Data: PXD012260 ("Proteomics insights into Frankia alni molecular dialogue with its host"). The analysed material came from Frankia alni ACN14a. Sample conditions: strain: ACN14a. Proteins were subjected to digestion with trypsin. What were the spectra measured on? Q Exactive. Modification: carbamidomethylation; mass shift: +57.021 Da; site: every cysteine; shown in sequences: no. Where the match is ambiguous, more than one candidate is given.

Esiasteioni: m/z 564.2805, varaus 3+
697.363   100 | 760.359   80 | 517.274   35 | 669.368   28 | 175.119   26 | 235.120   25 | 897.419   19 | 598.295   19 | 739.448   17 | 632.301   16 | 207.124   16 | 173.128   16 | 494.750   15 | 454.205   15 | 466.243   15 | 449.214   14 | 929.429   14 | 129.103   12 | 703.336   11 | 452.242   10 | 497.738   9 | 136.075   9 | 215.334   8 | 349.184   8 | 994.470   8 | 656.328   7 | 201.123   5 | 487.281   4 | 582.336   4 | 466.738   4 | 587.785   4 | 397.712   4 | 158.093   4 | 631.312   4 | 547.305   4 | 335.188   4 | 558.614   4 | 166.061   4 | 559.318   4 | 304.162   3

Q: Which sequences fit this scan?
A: DASRPAVPHGADSPSAR
Posterior probability: 99%
Also possible: none in contention

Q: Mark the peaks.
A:
| m/z | ion |
|---|---|
| 697.363 | b7 |
| 760.359 | y8 |
| 517.274 | y5 |
| 669.368 | a7 |
| 175.119 | y1 |
| 235.120 | int. PH |
| 897.419 | y9 |
| 598.295 | b6 |
| 632.301 | y6 |
| 207.124 | int. PH-CO |
| 494.750 | b10++ |
| 466.243 | b9++ |
| 449.214 | y9++ |
| 703.336 | y7 |
| 497.738 | y10++ |
| 349.184 | b7++ |
| 994.470 | y10 |
| 587.785 | b12++ |
| 397.712 | b8++ |
| 158.093 | y1-NH3 |